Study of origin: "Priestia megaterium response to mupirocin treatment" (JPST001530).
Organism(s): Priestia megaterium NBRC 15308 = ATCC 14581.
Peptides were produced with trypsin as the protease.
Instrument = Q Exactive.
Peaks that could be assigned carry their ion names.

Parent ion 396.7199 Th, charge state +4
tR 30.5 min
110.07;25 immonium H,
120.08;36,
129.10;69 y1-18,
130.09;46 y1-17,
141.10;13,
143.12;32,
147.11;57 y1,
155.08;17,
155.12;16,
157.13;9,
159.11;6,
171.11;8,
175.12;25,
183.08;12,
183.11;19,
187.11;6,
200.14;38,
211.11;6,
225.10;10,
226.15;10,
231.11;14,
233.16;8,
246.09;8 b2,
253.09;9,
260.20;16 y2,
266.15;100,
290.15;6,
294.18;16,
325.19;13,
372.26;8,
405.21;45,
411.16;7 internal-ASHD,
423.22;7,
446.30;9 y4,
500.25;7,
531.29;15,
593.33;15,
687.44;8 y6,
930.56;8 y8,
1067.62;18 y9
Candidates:
#1 MNIASHDKIQSVLK (almost certain, 99%)
Formula: C68H118N20O21S | Mass error: +0.2 ppm | Backbone bonds with an ion: 7 of 13 | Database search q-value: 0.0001 | Source protein: Acceptor oxidoreductase, alpha subunit (BG04_1031, A0A0B6ARH1) | Residues: 547-560 | Organism: Priestia megaterium | Measured neutral mass: 1582.850 Da | Order taken from the database: M1-N2, I3-S5, D7-K8, I9-Q10, S11-V12